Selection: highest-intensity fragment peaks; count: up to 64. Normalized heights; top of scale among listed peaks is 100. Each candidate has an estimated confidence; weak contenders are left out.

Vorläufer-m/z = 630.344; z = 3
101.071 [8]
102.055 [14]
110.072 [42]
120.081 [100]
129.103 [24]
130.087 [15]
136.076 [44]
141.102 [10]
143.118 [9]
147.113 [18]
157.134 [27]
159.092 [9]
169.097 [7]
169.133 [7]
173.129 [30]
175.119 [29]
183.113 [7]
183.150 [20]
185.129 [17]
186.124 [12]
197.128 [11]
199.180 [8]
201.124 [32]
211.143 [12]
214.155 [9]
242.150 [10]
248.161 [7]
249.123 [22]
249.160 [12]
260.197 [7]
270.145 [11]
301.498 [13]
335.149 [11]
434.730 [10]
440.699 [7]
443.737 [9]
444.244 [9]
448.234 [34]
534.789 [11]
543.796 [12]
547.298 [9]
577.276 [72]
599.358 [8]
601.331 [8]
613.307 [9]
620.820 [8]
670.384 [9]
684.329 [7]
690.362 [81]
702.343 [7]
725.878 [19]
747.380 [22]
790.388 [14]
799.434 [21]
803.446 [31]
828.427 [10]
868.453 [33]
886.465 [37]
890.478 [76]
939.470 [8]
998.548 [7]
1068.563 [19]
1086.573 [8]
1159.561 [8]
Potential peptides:
1. ALAK(cam)TGAESISLLELC(cam)R (likely, 70%)
Measured neutral mass: 1888.010 Da
Fragment assignments:
- y1, 175.119
- y2, 335.149
- y3, 448.234
- y4, 577.276
- y5, 690.362
- y6, 803.446
- y7, 890.478
- b2, 185.129
- b6, 599.358
- b7, 670.384
- b8, 799.434
- b9, 886.465
- b9 2+, 443.737
- b11, 1086.573
- b11 2+, 543.796
- b9-H2O, 868.453
- b9-H2O 2+, 434.730
- b11-H2O, 1068.563
- b11-H2O 2+, 534.789
- a2, 157.134
- SI-CO internal, 173.129
- SI-H2O internal, 183.113
- SI internal, 201.124
- Imm-E, 102.055

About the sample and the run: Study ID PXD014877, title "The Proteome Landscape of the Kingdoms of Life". Experimental condition: organism: Gallus gallus; fraction: high-pH fraction 7. Enzymatic digestion was performed using trypsin. Spectra were recorded on Q Exactive using HCD fragmentation.